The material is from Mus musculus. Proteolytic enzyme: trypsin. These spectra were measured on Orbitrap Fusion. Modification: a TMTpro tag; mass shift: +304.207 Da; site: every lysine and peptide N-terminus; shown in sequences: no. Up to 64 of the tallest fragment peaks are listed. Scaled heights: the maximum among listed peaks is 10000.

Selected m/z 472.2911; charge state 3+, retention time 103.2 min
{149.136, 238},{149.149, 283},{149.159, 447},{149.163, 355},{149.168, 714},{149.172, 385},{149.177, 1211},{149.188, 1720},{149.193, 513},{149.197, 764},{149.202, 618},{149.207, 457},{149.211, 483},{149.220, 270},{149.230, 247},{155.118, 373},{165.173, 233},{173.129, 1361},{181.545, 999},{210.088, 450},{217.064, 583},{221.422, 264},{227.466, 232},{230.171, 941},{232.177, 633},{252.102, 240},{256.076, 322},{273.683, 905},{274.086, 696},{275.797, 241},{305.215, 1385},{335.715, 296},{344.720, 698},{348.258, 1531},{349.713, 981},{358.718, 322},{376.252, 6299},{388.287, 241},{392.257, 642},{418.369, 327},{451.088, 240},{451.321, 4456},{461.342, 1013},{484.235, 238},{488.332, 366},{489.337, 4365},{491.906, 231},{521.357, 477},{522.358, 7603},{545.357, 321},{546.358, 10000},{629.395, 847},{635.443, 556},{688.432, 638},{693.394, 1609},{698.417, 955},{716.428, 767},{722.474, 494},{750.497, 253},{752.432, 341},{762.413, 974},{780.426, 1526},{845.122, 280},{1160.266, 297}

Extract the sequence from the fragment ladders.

A neutral mass of 1413.851 Da follows from the precursor at m/z 472.2911 with charge 3+.

y-ion series, C-terminus onward, starting at 19.018 (water plus a proton):
y1 451.321: +432.303 = K(+304.21)
y2 522.358: +71.037 = A
y3 635.443: +113.085 = L/I
y4 722.474: +87.031 = S
How far from the last y ion to MH+? 692.38 = residues left unassigned

b series read N-terminus first; origin at a proton (1.007):
b1 376.252: +375.245 = A with the terminal +304.21
b2 489.337: +113.085 = L/I
b3 546.358: +57.021 = G
b4 693.394: +147.036 = M(+15.99)
b5 780.426: +87.032 = S
The whole peptide (MH+ - H2O) lies 616.42 above the last b ion, matching residues left unassigned

Matched to AIGM[Oxidation]SLAK, 1413.851 Da calc. The steps do not tell L from I, so the letters chosen there are not shown by the ladders.

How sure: 0.99
Peak identities:
m/z 305.215: whole tag
m/z 348.258: a1+
m/z 376.252: b1+
m/z 451.321: y1+
m/z 461.342: a2+
m/z 489.337: b2+
m/z 522.358: y2+
m/z 546.358: b3+
m/z 629.395: b4-CH4SO+
m/z 635.443: y3+
m/z 693.394: b4+
m/z 716.428: b5-CH4SO+
m/z 722.474: y4+
m/z 752.432: a5+
m/z 762.413: b5-H2O+
m/z 780.426: b5+